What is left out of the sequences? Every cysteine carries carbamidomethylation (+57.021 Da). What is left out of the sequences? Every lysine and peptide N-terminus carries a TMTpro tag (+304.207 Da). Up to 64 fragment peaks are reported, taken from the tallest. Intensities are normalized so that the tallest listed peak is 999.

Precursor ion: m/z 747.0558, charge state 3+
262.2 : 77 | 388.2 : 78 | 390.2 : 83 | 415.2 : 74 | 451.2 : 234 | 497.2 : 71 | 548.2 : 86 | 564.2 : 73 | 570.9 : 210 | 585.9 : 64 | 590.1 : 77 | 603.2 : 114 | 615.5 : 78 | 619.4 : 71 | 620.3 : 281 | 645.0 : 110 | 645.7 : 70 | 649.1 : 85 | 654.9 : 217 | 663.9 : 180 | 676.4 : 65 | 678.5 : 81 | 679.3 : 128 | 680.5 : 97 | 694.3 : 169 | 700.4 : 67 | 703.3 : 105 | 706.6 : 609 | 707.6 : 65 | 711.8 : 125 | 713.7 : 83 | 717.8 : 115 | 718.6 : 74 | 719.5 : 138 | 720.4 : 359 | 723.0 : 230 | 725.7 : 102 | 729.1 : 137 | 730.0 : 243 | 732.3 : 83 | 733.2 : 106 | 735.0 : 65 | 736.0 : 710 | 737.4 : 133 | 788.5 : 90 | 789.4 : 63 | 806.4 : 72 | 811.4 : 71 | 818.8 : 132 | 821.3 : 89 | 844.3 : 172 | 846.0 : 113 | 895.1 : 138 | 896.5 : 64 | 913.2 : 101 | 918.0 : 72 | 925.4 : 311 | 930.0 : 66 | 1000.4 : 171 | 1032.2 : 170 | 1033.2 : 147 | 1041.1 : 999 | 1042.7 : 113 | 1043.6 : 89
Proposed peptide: YLISTEEVSYFNVQSR
Probability correct: 99%
PTMs: only the fixed ones
Elemental formula: C95[13C]7H156N22[15N]2O32
Error: -1.7 ppm
Explained intensity: 23%
Cleavages seen: 8 of 15
Fragment assignments: y2 (262.2) | y3 (390.2) | y5 (603.2) | b8++ (620.3) | b9-H2O++ (654.9) | b9++ (663.9) | b3-H2O (676.4) | y11++ (679.3) | b3 (694.3) | y12++ (730.0) | y6-H2O (732.3) | y7-NH3 (896.5) | b13++ (925.4) | y8 (1000.4)

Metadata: The origin of the sample is Homo sapiens. The study asks how extracellular matrix remodelling in heart failure changes the RNA-binding protein hnRNPC, its localisation to the sarcomeric Z-disk, and alternative splicing. The proteomics part uses hnRNPC immunoprecipitation and TMT-labelled quantitative proteomics. Proteolysis was carried out with trypsin. Spectra were recorded on Orbitrap Fusion Lumos using CID fragmentation. Fragment m/z values are accurate only to about 0.5.